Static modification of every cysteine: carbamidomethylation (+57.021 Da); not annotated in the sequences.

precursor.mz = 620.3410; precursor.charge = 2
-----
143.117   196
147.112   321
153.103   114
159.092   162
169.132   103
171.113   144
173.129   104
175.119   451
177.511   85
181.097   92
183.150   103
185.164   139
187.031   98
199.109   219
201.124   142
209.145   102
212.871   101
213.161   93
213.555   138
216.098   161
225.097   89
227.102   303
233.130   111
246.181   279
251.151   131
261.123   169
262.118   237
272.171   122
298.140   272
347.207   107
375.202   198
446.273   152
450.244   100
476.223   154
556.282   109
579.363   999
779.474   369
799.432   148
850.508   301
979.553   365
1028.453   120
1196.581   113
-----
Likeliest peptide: YPEASLPPLPR (99%)
Modified residues: none; Calculated monoisotopic mass: 1238.6659 Da; Intensity explained: 39%; Backbone bonds with an ion: 6 of 10
Assigned peaks: y1 at 175.12; a2 at 233.13; b2 at 261.12; y2 at 272.17; PEA internal at 298.14; y5 at 579.36; y7 at 779.47; y8 at 850.51; y9 at 979.55

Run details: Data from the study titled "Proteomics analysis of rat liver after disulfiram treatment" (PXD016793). Organism: Rattus norvegicus. Liver homogenized in sodium deoxycholate buffer, reduced/alkylated (TCEP, chloroacetamide), trypsin digested, SDB-RPS StageTip cleanup; nanoLC C18 120 min gradient, Q Exactive HF-X DDA top20 HCD positive mode; MaxQuant LFQ. Sample details: strain: Sprague-Dawley; material: liver; treatment: disulfiram; dose: 100 mg/kg body weight; medium: standard diet; time: 12 weeks. enzyme=trypsin. For these spectra the fragmentation method was HCD.